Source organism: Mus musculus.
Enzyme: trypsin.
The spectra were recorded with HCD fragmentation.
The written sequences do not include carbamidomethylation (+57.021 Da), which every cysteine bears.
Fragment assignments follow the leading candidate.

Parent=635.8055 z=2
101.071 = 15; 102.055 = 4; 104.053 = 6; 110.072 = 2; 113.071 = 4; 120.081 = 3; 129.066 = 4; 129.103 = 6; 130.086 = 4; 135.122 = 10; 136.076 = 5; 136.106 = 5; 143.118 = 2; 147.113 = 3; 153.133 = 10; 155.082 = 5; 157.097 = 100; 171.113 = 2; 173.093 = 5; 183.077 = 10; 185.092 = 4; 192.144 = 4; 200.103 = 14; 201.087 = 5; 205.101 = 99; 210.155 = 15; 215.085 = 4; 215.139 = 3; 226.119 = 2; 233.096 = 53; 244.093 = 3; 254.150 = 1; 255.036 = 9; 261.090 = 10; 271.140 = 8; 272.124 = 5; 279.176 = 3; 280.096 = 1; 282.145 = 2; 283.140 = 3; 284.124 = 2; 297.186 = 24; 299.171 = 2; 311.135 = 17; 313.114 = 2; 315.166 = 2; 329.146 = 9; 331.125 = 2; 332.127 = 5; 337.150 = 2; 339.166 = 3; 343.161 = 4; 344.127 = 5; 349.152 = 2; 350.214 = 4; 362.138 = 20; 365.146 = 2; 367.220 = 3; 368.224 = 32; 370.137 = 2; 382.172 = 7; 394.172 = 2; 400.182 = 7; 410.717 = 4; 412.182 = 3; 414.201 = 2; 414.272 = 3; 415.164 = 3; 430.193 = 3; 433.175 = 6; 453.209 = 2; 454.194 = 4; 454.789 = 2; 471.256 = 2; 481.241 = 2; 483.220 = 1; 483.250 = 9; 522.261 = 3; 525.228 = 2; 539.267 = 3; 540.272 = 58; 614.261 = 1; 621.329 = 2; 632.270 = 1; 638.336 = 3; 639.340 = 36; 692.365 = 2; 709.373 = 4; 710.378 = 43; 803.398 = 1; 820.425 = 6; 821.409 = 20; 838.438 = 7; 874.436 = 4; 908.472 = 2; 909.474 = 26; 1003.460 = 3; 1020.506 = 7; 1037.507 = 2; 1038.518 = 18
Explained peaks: 101.071 -> immonium Q, 102.055 -> immonium E, 104.053 -> immonium M, 129.103 -> int VG-CO, 135.122 -> y1-H2O, 136.106 -> y1-NH3, 143.118 -> int AV-CO, 153.133 -> y1, 157.097 -> int VG, 171.113 -> int AV, 173.093 -> int EA-CO, 183.077 -> int EA-H2O, 192.144 -> y2-H2O, 200.103 -> int AQ, 201.087 -> int EA, 205.101 -> a2, 210.155 -> y2, 215.085 -> b2-H2O, 233.096 -> b2, 244.093 -> int GDA, 261.090 -> int ME, 271.140 -> int AQA, 272.124 -> int VGD, 279.176 -> y3-H2O, 297.186 -> y3, 299.171 -> int QAV, 311.135 -> int EAQ-H2O, 329.146 -> int EAQ, 331.125 -> int GDAS, 332.127 -> int MEA, 343.161 -> int AVGD, 344.127 -> b3-H2O, 350.214 -> y4-H2O, 362.138 -> b3, 368.224 -> y4, 400.182 -> int EAQA, 410.717 -> y9-H2O++, 415.164 -> b4-H2O, 433.175 -> b4, 483.250 -> y5, 522.261 -> y6-H2O, 540.272 -> y6, 614.261 -> b6-H2O, 621.329 -> y7-H2O, 632.270 -> b6, 639.340 -> y7, 692.365 -> y8-H2O, 710.378 -> y8, 820.425 -> y9-H2O, 821.409 -> y9-NH3, 838.438 -> y9, 909.474 -> y10, 1020.506 -> y11-H2O, 1038.518 -> y11
Candidate peptides:
#1 TMEAQAVGDASGK[Label:13C(6)]	99%
Monoisotopic mass: 1269.5966 Da
Precursor error: -0.2 ppm
Bond coverage: 11 of 12
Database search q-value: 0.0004
Source protein: Breast carcinoma-amplified sequence 1 homolog (Bcas1, Q80YN3)
Location: 69-81
Taxon: Mus musculus
Observed mass: 1269.596 Da
Order taken from the database: T1-M2